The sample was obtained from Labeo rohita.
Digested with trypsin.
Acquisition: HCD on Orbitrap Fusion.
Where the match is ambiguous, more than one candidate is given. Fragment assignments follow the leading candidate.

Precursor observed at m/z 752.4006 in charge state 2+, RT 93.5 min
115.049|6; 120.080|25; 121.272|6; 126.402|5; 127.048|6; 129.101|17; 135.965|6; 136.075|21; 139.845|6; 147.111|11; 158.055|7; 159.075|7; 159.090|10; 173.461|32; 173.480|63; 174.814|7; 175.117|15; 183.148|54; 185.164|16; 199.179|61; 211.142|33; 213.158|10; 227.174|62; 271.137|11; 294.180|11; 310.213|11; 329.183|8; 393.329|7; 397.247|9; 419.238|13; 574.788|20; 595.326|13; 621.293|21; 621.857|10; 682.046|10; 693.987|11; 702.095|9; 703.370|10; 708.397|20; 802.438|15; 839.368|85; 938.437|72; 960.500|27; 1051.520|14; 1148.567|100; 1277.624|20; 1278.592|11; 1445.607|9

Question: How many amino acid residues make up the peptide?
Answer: The peptide has 13 residues.

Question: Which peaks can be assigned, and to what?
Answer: y1 (175.117), int(PI-CO) (183.148), int(IV-CO) (185.164), a2 (199.179), int(PI) (211.142), int(IV) (213.158), b2 (227.174), y3 (419.238), y10++ (574.788), y5 (621.293), y7 (839.368), y8 (938.437), y9 (1051.520), y10 (1148.567), y11 (1277.624)

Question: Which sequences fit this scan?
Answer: LLEPIVSMSDMLR
Reliability: 99%
Alternative assignments: none found

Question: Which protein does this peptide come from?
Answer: vesicle-fusing ATPase (ROHU_019717, A0A498N0L6), residues 421 to 433.

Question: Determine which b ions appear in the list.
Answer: b2.

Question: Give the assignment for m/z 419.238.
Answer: That's y3 at m/z 419.238, in other words the last 3 residues (MLR), charge 1+.